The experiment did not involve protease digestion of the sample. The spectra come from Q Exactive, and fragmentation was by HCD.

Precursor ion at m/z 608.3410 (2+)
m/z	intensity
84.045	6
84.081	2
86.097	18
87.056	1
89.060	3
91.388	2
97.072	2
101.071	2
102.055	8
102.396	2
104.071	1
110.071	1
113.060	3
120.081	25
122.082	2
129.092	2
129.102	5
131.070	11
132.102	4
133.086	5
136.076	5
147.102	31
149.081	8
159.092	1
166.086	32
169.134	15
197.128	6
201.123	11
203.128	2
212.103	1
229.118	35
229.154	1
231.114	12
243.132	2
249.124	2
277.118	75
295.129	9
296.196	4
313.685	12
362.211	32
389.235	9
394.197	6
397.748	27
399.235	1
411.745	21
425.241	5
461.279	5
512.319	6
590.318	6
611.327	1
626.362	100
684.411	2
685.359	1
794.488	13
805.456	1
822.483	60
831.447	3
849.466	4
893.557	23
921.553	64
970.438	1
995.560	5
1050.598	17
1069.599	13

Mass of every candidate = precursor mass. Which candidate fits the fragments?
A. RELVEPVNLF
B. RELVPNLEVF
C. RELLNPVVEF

Option C: RELLNPVVEF. The counts of b and y ions that match are 3 for A, 6 for B and 14 for C.

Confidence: 0.99
Assignments:
immonium E-H2O: 84.045
immonium L/I: 86.097
immonium N: 87.056
immonium E: 102.055
immonium F: 120.081
y1: 166.086
internal-PV-CO: 169.134
internal-PV: 197.128
internal-VE-CO: 201.123
internal-NP: 212.103
internal-VE: 229.118
internal-EL: 243.132
y2-H2O: 277.118
y2: 295.129
internal-PVV: 296.196
b5^2: 313.685
b6^2: 362.211
y3: 394.197
b3: 399.235
b7^2: 411.745
internal-PVVE: 425.241
b8^2: 461.279
b4: 512.319
y5: 590.318
b5: 626.362
a7: 794.488
b7-NH3: 805.456
b7: 822.483
a8: 893.557
b8: 921.553
b9: 1050.598